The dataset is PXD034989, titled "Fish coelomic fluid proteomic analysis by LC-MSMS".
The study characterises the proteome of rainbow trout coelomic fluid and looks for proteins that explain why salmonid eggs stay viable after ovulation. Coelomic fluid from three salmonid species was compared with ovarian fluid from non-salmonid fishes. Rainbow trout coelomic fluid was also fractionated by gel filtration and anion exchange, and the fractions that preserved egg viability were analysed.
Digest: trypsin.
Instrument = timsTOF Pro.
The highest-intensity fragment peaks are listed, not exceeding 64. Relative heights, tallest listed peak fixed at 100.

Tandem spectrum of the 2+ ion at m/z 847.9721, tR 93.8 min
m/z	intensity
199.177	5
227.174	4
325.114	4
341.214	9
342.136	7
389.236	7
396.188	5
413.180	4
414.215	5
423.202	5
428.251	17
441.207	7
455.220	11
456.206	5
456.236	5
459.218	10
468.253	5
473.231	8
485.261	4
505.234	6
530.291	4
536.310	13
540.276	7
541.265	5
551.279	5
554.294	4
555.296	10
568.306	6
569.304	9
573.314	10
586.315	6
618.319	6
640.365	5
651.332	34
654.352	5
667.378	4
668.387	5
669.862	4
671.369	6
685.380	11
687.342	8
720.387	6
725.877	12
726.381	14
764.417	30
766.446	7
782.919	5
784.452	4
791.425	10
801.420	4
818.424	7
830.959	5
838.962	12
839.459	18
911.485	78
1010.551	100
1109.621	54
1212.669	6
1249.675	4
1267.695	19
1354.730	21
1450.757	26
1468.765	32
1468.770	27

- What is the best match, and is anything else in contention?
  - IINSGTVVFLDFLEK	99%

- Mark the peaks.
  1010.55 -> y8, 911.49 -> y7, 1109.62 -> y9, 651.33 -> y5, 764.42 -> y6, 1468.77 -> y13, 1450.76 -> y13-H2O, 1354.73 -> y12, 1267.70 -> y11, 839.46 -> p-NH3++, 428.25 -> b4, 726.38 -> y13-NH3++, 536.31 -> y4, 725.88 -> y13-H2O++, 838.96 -> p-H2O++, 685.38 -> b7, 791.43 -> y14++, 341.21 -> b3, 389.24 -> y3, 766.45 -> b8-H2O, 568.31 -> b6-H2O, 586.32 -> b6, 782.92 -> y14-NH3++, 199.18 -> a2, 784.45 -> b8, 227.17 -> b2, 1249.68 -> y11-H2O, 667.38 -> b7-H2O